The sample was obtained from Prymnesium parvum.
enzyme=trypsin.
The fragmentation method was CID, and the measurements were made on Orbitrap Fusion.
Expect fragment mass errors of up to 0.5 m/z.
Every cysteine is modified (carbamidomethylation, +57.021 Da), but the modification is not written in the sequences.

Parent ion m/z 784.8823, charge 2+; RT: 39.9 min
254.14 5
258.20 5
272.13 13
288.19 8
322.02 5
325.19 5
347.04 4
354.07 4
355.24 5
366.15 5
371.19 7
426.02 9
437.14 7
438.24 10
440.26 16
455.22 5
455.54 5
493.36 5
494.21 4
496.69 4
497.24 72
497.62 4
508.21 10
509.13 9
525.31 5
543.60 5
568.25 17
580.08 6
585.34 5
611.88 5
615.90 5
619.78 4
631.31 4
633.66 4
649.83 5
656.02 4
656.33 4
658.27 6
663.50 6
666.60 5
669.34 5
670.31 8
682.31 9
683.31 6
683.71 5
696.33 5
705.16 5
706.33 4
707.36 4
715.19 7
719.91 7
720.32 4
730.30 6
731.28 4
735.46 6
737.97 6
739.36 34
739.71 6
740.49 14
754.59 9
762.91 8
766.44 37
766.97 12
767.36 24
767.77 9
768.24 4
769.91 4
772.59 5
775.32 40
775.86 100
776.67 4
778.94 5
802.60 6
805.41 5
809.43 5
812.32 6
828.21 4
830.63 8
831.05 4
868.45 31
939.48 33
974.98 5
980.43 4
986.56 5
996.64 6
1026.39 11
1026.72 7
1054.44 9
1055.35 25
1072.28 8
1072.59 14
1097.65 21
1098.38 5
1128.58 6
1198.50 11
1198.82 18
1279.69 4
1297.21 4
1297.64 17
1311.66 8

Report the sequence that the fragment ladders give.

The 2+ precursor ion, m/z 784.8823, has neutral mass 1567.750 Da.

Start at 19.018 (water plus a proton) and follow the y series from the C-terminus:
y2 272.13: +253.11 = possibly P + R
y4 497.24: +225.11 = possibly K/Q + P
y5 568.25: +71.01 = A
y6 682.31: +114.06 = N
y7 739.36: +57.05 = G
y8 868.45: +129.09 = E
y9 939.48: +71.03 = A
y10 1026.39: +86.91 = S
y11 1097.65: +71.26 = A
y12 1198.82: +101.17 = T
y13 1311.66: +112.84 = L/I
The gap from the last y ion to the whole peptide (MH+) is 257.10, which corresponds to possibly A + W, or C(+57.02) + P, or E + K/Q, or R + T

b ladder (N-terminus first), start = proton (1.007):
b2 258.20: +257.19 = possibly A + W, or C(+57.02) + P, or E + K/Q, or R + T
b3 371.19: +112.99 = L/I
b? 830.63: +459.44 = unidentified residues
b? 1072.59: +241.96 = possibly E + L/I, or K/Q + N
b? 1297.64: +225.05 = possibly K/Q + P
Whole peptide (MH+, less water) minus the last b ion: 253.11 = possibly P + R

Partial sequence: {257.19}LTASAEGNA{225.05}{253.11}. Any L could be I.

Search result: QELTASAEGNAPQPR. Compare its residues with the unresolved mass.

257.19 = QE (calculated 257.101)
225.05 = PQ (calculated 225.111)
253.11 = PR (calculated 253.154)
Whole peptide: calculated 1567.759 Da, measured 1567.750.

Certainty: 99%
Ions assigned: y2-H2O = 254.14, b2 = 258.20, y2 = 272.13, b3-NH3 = 354.07, b3 = 371.19, b4-NH3 = 455.22, y4 = 497.24, b5-H2O = 525.31, y5 = 568.25, y6 = 682.31, y7 = 739.36, p-H2O 2+ = 775.86, b8-H2O = 812.32, b8 = 830.63, y8 = 868.45, y9 = 939.48, y10 = 1026.39, b11-H2O = 1054.44, b11-NH3 = 1055.35, b11 = 1072.59, y11 = 1097.65, y12 = 1198.82, b13-H2O = 1279.69, b13 = 1297.64, y13 = 1311.66